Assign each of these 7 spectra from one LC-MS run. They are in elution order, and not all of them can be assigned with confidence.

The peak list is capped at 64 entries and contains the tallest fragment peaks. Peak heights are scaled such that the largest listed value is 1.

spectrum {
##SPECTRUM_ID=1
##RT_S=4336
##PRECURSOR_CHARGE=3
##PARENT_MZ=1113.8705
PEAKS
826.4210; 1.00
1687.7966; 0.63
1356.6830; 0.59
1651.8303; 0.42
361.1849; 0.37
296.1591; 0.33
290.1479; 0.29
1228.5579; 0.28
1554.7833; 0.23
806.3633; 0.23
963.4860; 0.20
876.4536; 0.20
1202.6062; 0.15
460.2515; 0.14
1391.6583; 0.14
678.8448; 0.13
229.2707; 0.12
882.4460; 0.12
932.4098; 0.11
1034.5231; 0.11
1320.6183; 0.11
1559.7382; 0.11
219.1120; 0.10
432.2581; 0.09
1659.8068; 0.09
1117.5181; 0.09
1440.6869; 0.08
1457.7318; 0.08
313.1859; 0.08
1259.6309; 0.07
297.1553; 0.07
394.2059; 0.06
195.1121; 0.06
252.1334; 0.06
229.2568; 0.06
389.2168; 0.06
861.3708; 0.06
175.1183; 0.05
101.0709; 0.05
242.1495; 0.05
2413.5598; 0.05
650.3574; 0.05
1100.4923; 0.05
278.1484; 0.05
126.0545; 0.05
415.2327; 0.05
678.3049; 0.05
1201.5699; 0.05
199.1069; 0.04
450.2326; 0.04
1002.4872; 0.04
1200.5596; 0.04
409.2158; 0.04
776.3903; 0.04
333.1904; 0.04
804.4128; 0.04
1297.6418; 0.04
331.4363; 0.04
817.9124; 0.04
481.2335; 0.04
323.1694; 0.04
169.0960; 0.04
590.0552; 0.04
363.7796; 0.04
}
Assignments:
- 101.0709: Q immonium
- 169.0960: internal AP
- 175.1183: y1
- 195.1121: internal PP
- 199.1069: internal PT
- 219.1120: b2
- 242.1495: internal QL
- 252.1334: internal PGP
- 278.1484: internal PPT-H2O
- 290.1479: b3
- 296.1591: internal PPT
- 297.1553: internal PAQ
- 323.1694: internal QPP
- 333.1904: a4
- 361.1849: b4
- 389.2168: internal FAAV
- 394.2059: internal PAQP
- 409.2158: y3
- 432.2581: a5
- 450.2326: internal PPTPG
- 460.2515: b5
- 481.2335: internal PGPAAS
- 650.3574: y5
- 678.8448: y13^2+
- 817.9124: y16-NH3^2+
- 826.4210: y16^2+
- 876.4536: y7
- 882.4460: b9
- 963.4860: y8
- 1034.5231: y9
- 1202.6062: y11
- 1259.6309: y12
- 1297.6418: y25^2+
- 1320.6183: b13
- 1356.6830: y13
- 1391.6583: b14
- 1457.7318: y14
- 1554.7833: y15
- 1559.7382: b16
- 1651.8303: y16
- 1659.8068: a17
- 1687.7966: b17
Possible identities:
* AFAAVPTSHPPEDAPAQPPTPGPAASPEQLSFR with an M+1 precursor (85%)
* anything else (15%)
Formula: C150H224N40O47; Calculated monoisotopic mass: 3337.6368 Da; Bonds covered: 21 of 32; Protein's organism: Homo sapiens; Order not fixed by the main ion series: A1-F2, P6-S8, P10-D13, P15-A16, P23-A24, P27-E28, Q29-L30, S31-F32

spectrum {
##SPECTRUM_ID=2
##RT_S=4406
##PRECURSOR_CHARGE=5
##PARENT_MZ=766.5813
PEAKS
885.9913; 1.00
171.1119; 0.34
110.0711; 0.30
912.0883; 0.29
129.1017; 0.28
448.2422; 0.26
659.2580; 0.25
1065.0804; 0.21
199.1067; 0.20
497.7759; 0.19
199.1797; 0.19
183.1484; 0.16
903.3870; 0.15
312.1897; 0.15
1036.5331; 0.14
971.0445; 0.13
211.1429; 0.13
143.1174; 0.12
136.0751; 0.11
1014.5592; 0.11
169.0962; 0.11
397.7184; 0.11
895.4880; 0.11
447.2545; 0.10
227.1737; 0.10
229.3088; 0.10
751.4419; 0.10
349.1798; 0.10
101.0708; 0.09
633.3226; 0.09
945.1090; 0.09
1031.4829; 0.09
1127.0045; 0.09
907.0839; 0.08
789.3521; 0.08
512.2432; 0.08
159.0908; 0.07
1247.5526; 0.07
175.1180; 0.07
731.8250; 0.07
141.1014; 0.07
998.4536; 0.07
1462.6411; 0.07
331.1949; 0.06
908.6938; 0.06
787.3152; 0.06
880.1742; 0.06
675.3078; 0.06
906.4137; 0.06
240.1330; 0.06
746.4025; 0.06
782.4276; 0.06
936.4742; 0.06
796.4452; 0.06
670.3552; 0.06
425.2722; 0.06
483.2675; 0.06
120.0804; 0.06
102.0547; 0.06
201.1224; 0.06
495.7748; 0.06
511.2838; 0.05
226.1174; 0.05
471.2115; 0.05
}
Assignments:
- 101.0708: Q immonium
- 102.0547: E immonium
- 110.0711: H immonium
- 120.0804: F immonium
- 136.0751: Y immonium
- 141.1014: internal PA-CO
- 159.0908: W immonium
- 169.0962: internal PA
- 171.1119: a2
- 175.1180: y1
- 183.1484: internal PI-CO
- 199.1067: b2
- 199.1797: internal II-CO
- 201.1224: internal LS
- 211.1429: internal PI
- 227.1737: internal II
- 240.1330: internal PAA
- 312.1897: b3
- 349.1798: y3
- 425.2722: b4
- 448.2422: b7^2+
- 471.2115: internal WFH
- 483.2675: internal FHVV
- 497.7759: b8^2+
- 512.2432: y4
- 675.3078: y5
- 731.8250: y12^2+
- 789.3521: y6
- 895.4880: b7
- 903.3870: y7
- 912.0883: y23^3+
- 945.1090: y24^3+
- 998.4536: y16^2+
- 1031.4829: y8
- 1127.0045: y18^2+
- 1247.5526: y10
- 1462.6411: y12
Possible identities:
* TPIIWFHVVPAANKEQYEQLSQSEKNNYYSSR with an M+2 precursor (85%)
* TPIIWFHVVPAAN[Deamidated]KEQYEQLSQSEKNNYYSSR with an M+1 precursor (15%)
The extra dalton could be deamidation or an isotope peak.
Formula: C173H256N46O53; Calculated monoisotopic mass: 3825.8751 Da; Bonds covered: 17 of 31; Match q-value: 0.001; Protein's organism: Homo sapiens; Order not fixed by the main ion series: T1-P2, W5-H7, P10-K14, E15-Q16, Y17-L20, S21-Q22, S23-E24

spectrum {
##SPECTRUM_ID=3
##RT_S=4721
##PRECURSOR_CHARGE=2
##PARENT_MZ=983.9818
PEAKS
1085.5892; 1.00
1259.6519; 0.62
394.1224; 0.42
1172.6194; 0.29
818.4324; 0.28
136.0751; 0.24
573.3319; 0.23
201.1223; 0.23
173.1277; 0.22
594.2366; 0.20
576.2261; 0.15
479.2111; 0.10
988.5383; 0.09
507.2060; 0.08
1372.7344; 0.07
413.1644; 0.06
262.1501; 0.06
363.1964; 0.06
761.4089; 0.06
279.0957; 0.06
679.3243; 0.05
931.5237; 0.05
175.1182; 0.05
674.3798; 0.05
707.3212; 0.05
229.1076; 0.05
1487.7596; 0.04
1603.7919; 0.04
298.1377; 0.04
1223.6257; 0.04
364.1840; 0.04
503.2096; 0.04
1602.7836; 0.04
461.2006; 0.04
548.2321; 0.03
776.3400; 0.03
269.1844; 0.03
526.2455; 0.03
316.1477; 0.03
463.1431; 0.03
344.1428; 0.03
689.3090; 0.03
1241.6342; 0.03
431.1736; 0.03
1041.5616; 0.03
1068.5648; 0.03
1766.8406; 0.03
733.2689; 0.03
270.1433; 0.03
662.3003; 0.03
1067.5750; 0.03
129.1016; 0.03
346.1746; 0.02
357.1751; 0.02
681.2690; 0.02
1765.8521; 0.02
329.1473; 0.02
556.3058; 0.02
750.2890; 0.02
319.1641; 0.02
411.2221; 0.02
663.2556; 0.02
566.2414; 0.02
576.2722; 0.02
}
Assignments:
- 136.0751: Y immonium
- 173.1277: a2
- 175.1182: y1
- 201.1223: b2
- 262.1501: y2
- 279.0957: internal YD
- 298.1377: internal DIS-H2O
- 316.1477: internal DIS
- 329.1473: internal SSPG
- 344.1428: internal DDI
- 346.1746: b3-H2O
- 363.1964: y3
- 364.1840: b3
- 394.1224: internal YDD
- 431.1736: internal DDIS
- 461.2006: b4-H2O
- 479.2111: b4
- 507.2060: internal IYDD
- 556.3058: y5-NH3
- 566.2414: a5
- 573.3319: y5
- 576.2261: b5-H2O
- 594.2366: b5
- 674.3798: y6
- 679.3243: a6
- 689.3090: b6-H2O
- 707.3212: b6
- 761.4089: y7
- 776.3400: b7-H2O
- 818.4324: y8
- 931.5237: y9
- 988.5383: y10
- 1067.5750: y11-H2O
- 1068.5648: y11-NH3
- 1085.5892: y11
- 1172.6194: y12
- 1241.6342: y13-H2O
- 1259.6519: y13
- 1372.7344: y14
- 1487.7596: y15
- 1602.7836: y16
- 1603.7919: y16 iso1
- 1765.8521: y17
- 1766.8406: y17 iso1
Possible identities:
* SIYDDISSPGLGSTPLTSR with an M+1 precursor (40%)
* anything else (60%)

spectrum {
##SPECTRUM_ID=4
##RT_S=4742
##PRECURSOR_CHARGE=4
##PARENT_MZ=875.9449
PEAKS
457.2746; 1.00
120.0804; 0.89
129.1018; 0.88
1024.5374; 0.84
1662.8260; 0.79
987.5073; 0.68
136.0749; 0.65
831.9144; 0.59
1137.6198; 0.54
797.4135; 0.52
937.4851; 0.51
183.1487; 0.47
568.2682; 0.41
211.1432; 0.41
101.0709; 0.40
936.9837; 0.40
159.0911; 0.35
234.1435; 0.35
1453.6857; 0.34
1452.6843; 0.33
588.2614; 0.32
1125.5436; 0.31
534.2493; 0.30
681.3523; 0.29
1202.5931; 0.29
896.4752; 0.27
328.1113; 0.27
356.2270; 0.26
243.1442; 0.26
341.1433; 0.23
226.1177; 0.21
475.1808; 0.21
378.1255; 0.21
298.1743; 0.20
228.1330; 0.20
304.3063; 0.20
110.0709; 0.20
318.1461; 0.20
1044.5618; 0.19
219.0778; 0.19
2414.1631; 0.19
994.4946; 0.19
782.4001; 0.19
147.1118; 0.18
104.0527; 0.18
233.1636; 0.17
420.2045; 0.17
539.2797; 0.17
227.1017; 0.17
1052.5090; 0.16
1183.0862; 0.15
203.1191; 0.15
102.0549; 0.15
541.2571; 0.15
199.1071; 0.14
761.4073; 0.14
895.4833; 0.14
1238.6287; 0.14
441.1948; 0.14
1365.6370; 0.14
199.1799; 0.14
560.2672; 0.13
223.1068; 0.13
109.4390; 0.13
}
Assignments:
- 101.0709: Q immonium
- 102.0549: E immonium
- 120.0804: F immonium
- 129.1018: y1-H2O
- 136.0749: Y immonium
- 147.1118: y1
- 183.1487: internal PL-CO
- 199.1071: internal TP
- 211.1432: internal PL
- 226.1177: b2-NH3
- 227.1017: internal PE
- 228.1330: internal VQ
- 234.1435: y2
- 243.1442: b2
- 298.1743: internal PIS
- 328.1113: internal DDP
- 341.1433: internal PEN
- 356.2270: b3
- 378.1255: internal FDD
- 420.2045: y4
- 441.1948: internal DDPL
- 457.2746: b4
- 475.1808: internal FDDP
- 534.2493: y5
- 568.2682: internal PENVQ
- 681.3523: internal PENVQI
- 761.4073: y7
- 797.4135: b7
- 831.9144: y15^2+
- 896.4752: b8
- 936.9837: y17^2+
- 937.4851: y17^2+ iso1
- 987.5073: y9
- 994.4946: y18^2+
- 1024.5374: b9
- 1125.5436: y20^2+
- 1137.6198: b10
- 1202.5931: y11
- 1238.6287: y22^2+
- 1452.6843: y13
- 1453.6857: y13 iso1
- 1662.8260: y15
Possible identities:
* NKITPENVQIIFDDPLPISYSQPEKVNGESK with an M+1 precursor (90%)
Formula: C156H247N39O52; Calculated monoisotopic mass: 3498.7882 Da; Bonds covered: 19 of 30; Protein's organism: Homo sapiens; Order not fixed by the main ion series: N1-K2, P5-N7, F12-D13, P15-L16, P17-I18, S19-Y20, S21-Q22, P23-E24, K25-V26, G28-E29

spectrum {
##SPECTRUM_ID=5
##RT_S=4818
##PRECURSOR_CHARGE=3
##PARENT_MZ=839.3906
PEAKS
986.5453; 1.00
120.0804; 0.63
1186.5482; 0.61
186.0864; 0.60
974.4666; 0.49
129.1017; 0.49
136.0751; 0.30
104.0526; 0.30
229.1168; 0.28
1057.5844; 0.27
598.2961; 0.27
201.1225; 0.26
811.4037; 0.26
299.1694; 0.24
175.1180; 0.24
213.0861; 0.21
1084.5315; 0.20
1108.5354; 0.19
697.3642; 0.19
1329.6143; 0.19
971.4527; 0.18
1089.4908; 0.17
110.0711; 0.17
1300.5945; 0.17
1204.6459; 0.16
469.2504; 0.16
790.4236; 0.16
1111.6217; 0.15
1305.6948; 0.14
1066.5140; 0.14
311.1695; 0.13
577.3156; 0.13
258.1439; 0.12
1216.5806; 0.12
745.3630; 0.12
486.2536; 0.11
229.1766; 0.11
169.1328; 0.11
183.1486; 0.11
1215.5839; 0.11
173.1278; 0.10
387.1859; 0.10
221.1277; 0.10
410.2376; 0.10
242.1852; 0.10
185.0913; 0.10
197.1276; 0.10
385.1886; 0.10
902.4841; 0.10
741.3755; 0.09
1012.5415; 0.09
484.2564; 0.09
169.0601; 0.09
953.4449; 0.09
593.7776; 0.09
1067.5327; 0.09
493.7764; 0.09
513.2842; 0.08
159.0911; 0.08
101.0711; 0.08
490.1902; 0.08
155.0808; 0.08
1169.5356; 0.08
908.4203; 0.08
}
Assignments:
- 104.0526: M immonium
- 110.0711: H immonium
- 120.0804: F immonium
- 136.0751: Y immonium
- 169.0601: b2-NH3
- 173.1278: internal SI-CO
- 175.1180: y1
- 185.0913: internal PD-CO
- 186.0864: b2
- 201.1225: internal SI
- 213.0861: internal PD
- 229.1168: internal VE
- 299.1694: b3
- 469.2504: y3
- 490.1902: internal NPDY
- 593.7776: y9^2+
- 598.2961: y4
- 697.3642: y5
- 811.4037: y6
- 953.4449: b9-H2O
- 971.4527: b9
- 974.4666: y7
- 1066.5140: b10-H2O
- 1067.5327: b10-H2O iso1
- 1084.5315: b10
- 1089.4908: y8
- 1186.5482: y9
- 1215.5839: b11
- 1216.5806: b11 iso1
- 1300.5945: y10
- 1329.6143: b12
Possible identities:
* ANIVAYHDSIMNPDYNVEFFR with an M+1 precursor (90%)
Formula: C114H163N29O34S; Calculated monoisotopic mass: 2514.1638 Da; Bonds covered: 13 of 20; Protein's organism: Homo sapiens; Order not fixed by the main ion series: A1-N2, V4-S9

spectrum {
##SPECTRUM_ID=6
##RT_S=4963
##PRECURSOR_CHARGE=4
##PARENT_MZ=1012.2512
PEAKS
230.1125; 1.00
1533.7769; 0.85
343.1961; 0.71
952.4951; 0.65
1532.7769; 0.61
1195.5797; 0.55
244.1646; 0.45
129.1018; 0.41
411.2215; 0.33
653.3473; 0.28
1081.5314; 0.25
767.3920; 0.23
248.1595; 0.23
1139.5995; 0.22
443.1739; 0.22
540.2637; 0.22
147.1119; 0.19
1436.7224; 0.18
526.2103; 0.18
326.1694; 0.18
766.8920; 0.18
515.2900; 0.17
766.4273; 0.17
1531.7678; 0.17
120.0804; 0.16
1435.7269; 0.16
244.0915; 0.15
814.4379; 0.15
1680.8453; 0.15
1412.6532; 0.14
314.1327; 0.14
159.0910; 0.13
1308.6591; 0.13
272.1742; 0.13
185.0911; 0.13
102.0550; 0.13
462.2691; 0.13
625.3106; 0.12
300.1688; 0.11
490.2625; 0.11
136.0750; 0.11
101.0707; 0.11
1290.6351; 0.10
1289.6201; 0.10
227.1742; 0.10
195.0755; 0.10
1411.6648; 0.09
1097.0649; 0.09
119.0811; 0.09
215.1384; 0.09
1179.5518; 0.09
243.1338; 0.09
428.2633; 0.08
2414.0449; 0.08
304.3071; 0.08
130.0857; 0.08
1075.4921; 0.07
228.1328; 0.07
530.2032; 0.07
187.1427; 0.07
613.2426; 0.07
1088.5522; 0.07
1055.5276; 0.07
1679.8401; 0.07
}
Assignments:
- 101.0707: Q immonium
- 102.0550: E immonium
- 129.1018: y1-H2O
- 130.0857: y1-NH3
- 136.0750: Y immonium
- 147.1119: y1
- 159.0910: W immonium
- 248.1595: y2
- 272.1742: a2
- 300.1688: b2
- 314.1327: internal PSE
- 326.1694: internal PID
- 411.2215: y3
- 428.2633: b3
- 443.1739: internal PSEE
- 515.2900: b4
- 540.2637: y4
- 625.3106: internal PTTPID
- 653.3473: y5
- 766.4273: y6
- 814.4379: b7
- 952.4951: y8
- 1081.5314: y9
- 1088.5522: b19-NH3^2+
- 1097.0649: b19^2+
- 1139.5995: b10
- 1195.5797: y10
- 1308.6591: y11
Possible identities:
* WLKSPTTPIDPEKQWNLASPSEETLNEGEILEYTK with an M+2 precursor (80%)
* WLKSPTTPIDPEKQWN[Deamidated]LASPSEETLNEGEILEYTK with an M+1 precursor (10%)
* anything else (10%)
The extra dalton could be deamidation or an isotope peak.
Protein's organism: Homo sapiens

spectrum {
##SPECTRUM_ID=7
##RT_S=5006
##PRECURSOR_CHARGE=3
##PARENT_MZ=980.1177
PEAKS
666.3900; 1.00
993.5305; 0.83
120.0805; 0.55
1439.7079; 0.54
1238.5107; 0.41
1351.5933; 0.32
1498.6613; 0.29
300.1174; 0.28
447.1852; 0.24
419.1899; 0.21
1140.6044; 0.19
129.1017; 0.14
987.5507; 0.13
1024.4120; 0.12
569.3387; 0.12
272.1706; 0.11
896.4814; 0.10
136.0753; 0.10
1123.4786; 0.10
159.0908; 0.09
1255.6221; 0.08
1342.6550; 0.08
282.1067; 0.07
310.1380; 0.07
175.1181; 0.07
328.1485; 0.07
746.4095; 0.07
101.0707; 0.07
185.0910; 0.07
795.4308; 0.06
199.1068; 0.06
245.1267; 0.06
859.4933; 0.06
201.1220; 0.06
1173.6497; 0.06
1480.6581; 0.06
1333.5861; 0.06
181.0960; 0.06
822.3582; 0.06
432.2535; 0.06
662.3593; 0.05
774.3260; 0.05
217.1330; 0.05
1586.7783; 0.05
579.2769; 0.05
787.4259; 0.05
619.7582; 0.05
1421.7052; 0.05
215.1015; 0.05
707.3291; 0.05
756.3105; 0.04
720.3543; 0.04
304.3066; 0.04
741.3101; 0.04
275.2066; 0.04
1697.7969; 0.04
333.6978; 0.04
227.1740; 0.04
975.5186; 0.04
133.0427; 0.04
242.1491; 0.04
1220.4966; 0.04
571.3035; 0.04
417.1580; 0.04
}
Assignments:
- 101.0707: Q immonium
- 120.0805: F immonium
- 159.0908: b3^2+
- 175.1181: y1
- 181.0960: internal PT-H2O
- 185.0910: internal PS
- 199.1068: internal PT
- 201.1220: internal SL
- 215.1015: internal DV
- 217.1330: internal FP-CO
- 245.1267: internal FP
- 272.1706: y2
- 282.1067: internal PSD-H2O
- 300.1174: internal PSD
- 310.1380: internal PTE-H2O
- 328.1485: internal PTE
- 333.6978: y6^2+
- 417.1580: internal DSDV
- 447.1852: internal FPSD
- 569.3387: y5
- 579.2769: b5
- 619.7582: b11^2+
- 666.3900: y6
- 707.3291: b6
- 720.3543: y13^2+
- 795.4308: y7
- 822.3582: b7
- 896.4814: y8
- 975.5186: y9-H2O
- 993.5305: y9
- 1024.4120: b9
- 1123.4786: b10
- 1140.6044: y10
- 1220.4966: b11-H2O
- 1238.5107: b11
- 1255.6221: y11
- 1342.6550: y12
- 1351.5933: b12
- 1421.7052: y13-H2O
- 1439.7079: y13
- 1480.6581: b13-H2O
- 1498.6613: b13
- 1586.7783: y14
Possible identities:
* KTSFDQDSDVDIFPSDFPTEPPSLPR with an M+1 precursor (90%)
Formula: C131H193N31O46; Calculated monoisotopic mass: 2936.3716 Da; Bonds covered: 19 of 25; Protein's organism: Homo sapiens; Order not fixed by the main ion series: K1-S3, F4-D5, S8-D9, P22-L24

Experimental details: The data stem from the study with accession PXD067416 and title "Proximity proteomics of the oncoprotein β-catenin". The sample was obtained from Homo sapiens. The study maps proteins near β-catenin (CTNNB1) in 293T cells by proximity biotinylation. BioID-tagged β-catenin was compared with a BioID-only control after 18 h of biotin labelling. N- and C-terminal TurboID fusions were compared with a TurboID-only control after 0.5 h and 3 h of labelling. Conditions of this sample: strain: HEK293T; material: cells, streptavidin pull-down of biotinylated proteins; treatment: biotin; dose: 500 µM biotin; time: 3 h biotin labelling; medium: DMEM with 10% fetal bovine serum. Proteins were subjected to digestion with trypsin. Spectra were recorded on LTQ Orbitrap Velos using HCD fragmentation.